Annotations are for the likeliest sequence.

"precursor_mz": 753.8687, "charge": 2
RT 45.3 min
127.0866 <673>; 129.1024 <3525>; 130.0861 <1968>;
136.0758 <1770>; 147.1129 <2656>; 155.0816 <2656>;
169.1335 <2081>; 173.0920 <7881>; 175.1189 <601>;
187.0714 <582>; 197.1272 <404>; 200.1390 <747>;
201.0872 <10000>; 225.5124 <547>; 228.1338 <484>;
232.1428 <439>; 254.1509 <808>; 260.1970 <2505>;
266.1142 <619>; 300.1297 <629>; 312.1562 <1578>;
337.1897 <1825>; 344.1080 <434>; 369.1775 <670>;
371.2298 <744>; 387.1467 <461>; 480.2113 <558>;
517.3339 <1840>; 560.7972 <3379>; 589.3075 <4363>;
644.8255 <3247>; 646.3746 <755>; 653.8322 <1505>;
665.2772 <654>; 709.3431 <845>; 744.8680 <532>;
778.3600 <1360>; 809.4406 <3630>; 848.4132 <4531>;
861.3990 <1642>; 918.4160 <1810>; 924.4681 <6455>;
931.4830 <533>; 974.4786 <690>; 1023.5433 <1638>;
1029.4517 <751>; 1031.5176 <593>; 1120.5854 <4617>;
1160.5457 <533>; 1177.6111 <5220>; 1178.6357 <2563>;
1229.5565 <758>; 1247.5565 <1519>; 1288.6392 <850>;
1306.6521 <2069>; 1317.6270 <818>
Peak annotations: y1 = 147.1129, y2 = 260.1970, y4 = 517.3339, y5 = 646.3746, y6 = 809.4406, y7 = 924.4681, y8 = 1023.5433, y9 = 1120.5854, y9++ = 560.7972, y10 = 1177.6111, y10++ = 589.3075, y11 = 1306.6521, y11++ = 653.8322, b2 = 201.0872, b4 = 387.1467, y1-H2O = 129.1024, y1-NH3 = 130.0861, y3-H2O = 371.2298, y11-H2O = 1288.6392, y11-H2O++ = 644.8255, y12-H2O++ = 709.3431, a2 = 173.0920, precursor-H2O++ = 744.8680, internal-GP-CO = 127.0866, internal-GP = 155.0816, internal-PV-CO = 169.1335, internal-EG = 187.0714, internal-PV = 197.1272, internal-GPV = 254.1509, internal-PVD = 312.1562, internal-GPVD = 369.1775, immonium Y = 136.0758
Possible sequences:
1. AEEGPVDYEKEIK | near certain, 99%
PTMs: none
Monoisotopic mass: 1505.7250 Da
Precursor mass error: -1.4 ppm
From protein: Abscisic stress-ripening protein 1 (ASR1, Q08655)
Protein positions: 18-30

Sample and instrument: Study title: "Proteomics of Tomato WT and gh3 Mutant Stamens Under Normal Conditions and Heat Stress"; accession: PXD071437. The sample originates from Solanum lycopersicum. Sample details: strain: Micro-Tom; material: stamens from 10 mm floral buds. The enzyme used for digestion was trypsin. The instrument used was Q Exactive.